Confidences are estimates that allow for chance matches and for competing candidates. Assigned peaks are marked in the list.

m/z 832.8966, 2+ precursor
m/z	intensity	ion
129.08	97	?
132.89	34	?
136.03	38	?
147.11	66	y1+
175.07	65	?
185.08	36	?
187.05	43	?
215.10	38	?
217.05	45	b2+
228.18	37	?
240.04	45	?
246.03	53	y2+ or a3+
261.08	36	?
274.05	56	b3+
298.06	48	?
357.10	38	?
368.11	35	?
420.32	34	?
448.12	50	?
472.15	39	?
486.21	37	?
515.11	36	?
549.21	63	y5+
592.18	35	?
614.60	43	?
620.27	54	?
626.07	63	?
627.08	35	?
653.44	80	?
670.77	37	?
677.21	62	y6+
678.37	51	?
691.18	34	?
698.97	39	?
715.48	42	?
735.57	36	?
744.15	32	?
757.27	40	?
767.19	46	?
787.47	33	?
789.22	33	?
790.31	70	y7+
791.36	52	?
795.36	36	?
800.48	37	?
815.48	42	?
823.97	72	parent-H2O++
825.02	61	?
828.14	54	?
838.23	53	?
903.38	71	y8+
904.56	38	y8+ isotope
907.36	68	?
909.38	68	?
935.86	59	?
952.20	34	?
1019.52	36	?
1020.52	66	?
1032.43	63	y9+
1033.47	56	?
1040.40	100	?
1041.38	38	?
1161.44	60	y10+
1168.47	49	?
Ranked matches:
1. TDGTEEELIQESSVK | 0.99
Elemental formula: C68H113N17O31; Precursor mass error: -0.1 ppm; Intensity explained: 23%; Cleavages seen: 9 of 14; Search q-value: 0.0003; Protein's organism: Drosophila melanogaster; Observed mass: 1663.779 Da; Order not shown by the fragments: T1-D2, T4-E5, E11-V14

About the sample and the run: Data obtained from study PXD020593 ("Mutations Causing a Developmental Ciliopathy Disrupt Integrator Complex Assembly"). The study's record names Drosophila melanogaster and Homo sapiens. The digesting enzyme was trypsin. The instrument was Orbitrap Fusion. Fragments were measured at unit resolution, so match them within 0.5 m/z.